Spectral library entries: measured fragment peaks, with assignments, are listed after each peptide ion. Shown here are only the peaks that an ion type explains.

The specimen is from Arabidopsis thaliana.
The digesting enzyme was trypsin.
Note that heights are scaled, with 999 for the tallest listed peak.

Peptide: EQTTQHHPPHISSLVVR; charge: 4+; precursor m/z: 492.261
> 158.090:27 y1-NH3
> 175.118:288 y1
> 230.113:50 a2
> 235.118:74 int HP
> 240.097:218 b2-H2O
> 274.186:114 y2
> 275.124:88 int HH
> 373.255:361 y3
> 455.779:57 y8^2+
> 486.342:91 y4
> 552.827:408 y10^2+
> 573.372:464 y5
> 588.266:82 b5
> 660.401:999 y6
> 773.481:317 y7
> 838.409:89 b15-NH3^2+
> 844.375:82 b7-H2O
> 1007.597:106 y9
> 1104.658:81 y10
P(correct): 0.99

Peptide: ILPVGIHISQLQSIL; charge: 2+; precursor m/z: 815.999
> 199.179:999 a2
> 227.174:519 b2
> 245.184:253 y2
> 311.169:316 int ISQ-H2O
> 329.179:206 int ISQ
> 367.233:135 int LPVG
> 442.263:147 y4-H2O
> 504.290:339 int PVGIH
> 617.374:560 int PVGIHI
> 684.902:197 b13-H2O^2+
> 693.906:209 b13^2+
> 730.457:277 b7
> 843.538:340 b8
> 930.571:183 b9
> 1040.614:179 b10-H2O
> 1058.624:541 b10
> 1171.713:749 b11
> 1299.769:669 b12
> 1368.789:746 b13-H2O
> 1386.800:524 b13
> 1404.814:791 y13
P(correct): 0.98

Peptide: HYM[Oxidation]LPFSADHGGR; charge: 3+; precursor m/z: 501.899
> 175.119:286 y1
> 211.145:134 int LP
> 213.615:261 y4^2+
> 253.092:117 int DH
> 271.127:115 y5^2+
> 273.134:271 a2
> 289.162:349 y3
> 301.129:297 b2
> 311.106:153 int YM[Oxidation]
> 350.160:152 y7^2+
> 426.221:854 y4
> 430.156:136 b3-H2O
> 448.166:278 b3
> 463.216:115 y9-H2O^2+
> 472.223:466 y9^2+
> 480.565:372 prec-CH4SO^3+
> 518.229:94 int PFSAD
> 528.768:130 y10^2+
> 533.253:157 a4
> 541.249:512 y5
> 561.250:999 b4
> 612.289:336 y6
> 699.317:965 y7
> 846.387:459 y8
> 943.442:527 y9
P(correct): 0.99

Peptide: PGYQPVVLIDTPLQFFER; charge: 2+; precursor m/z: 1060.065
> 155.080:82 b2
> 169.132:18 int PV-CO
> 175.118:21 y1
> 193.096:28 int GY-CO
> 197.127:28 int PV
> 221.090:12 int GY
> 290.148:29 a3
> 292.128:36 int YQ
> 296.195:41 int PVV
> 318.142:160 b3
> 325.184:12 int QPV
> 349.148:17 int GYQ
> 409.279:32 int PVVL
> 418.205:95 a4
> 428.189:26 b4-H2O
> 446.200:393 b4
> 451.226:17 y3
> 522.363:13 int PVVLI
> 543.252:44 b5
> 598.295:29 y4
> 614.326:27 a6
> 625.292:12 b6-NH3
> 637.387:11 int PVVLID
> 642.320:86 b6
> 713.394:29 a7
> 741.388:110 b7
> 826.476:14 a8
> 837.460:27 y14^2+
> 854.471:75 b8
> 892.484:60 y15-H2O^2+
> 936.487:123 y7
> 967.555:35 b9
> 1037.533:268 y8
> 1051.547:47 prec-NH3^2+
> 1082.579:30 b10
> 1152.560:258 y9
> 1183.627:11 b11
> 1265.644:278 y10
> 1378.727:422 y11
> 1477.795:257 y12
> 1576.863:81 y13
> 1655.889:21 y14-H2O
> 1673.914:999 y14
> 1784.943:22 y15-NH3
> 1801.968:22 y15
P(correct): 0.99